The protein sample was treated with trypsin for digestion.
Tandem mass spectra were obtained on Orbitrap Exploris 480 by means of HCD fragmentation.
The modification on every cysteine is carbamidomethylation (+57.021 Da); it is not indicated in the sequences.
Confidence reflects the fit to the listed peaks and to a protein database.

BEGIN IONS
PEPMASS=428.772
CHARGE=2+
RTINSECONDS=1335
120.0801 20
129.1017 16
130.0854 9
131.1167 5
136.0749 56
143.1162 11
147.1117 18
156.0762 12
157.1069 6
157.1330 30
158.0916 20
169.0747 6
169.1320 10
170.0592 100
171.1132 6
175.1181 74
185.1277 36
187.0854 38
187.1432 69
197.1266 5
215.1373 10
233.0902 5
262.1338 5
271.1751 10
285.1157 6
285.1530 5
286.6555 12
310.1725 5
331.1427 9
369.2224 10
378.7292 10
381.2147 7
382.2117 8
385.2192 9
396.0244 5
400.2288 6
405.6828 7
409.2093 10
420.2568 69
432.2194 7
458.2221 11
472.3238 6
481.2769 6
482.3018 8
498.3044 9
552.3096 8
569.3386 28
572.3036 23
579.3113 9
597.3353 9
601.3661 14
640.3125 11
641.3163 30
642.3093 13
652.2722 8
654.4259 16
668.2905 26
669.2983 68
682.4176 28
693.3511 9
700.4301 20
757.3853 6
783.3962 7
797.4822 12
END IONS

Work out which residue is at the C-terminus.
Residue: arginine (R).

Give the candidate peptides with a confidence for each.
RVEIALR 99%

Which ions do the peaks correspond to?
y1-H2O = 157.1069 | y1-NH3 = 158.0916 | y1 = 175.1181 | y2-NH3 = 271.1751 | b3 = 385.2192 | p-NH3++ = 420.2568 | y4 = 472.3238 | b4-NH3 = 481.2769 | b4 = 498.3044 | b5-NH3 = 552.3096 | b5 = 569.3386 | y5 = 601.3661 | a6 = 654.4259 | b6 = 682.4176 | y6 = 700.4301

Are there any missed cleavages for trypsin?
1 in total, after R1.

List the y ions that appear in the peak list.
y1, y4, y5 and y6.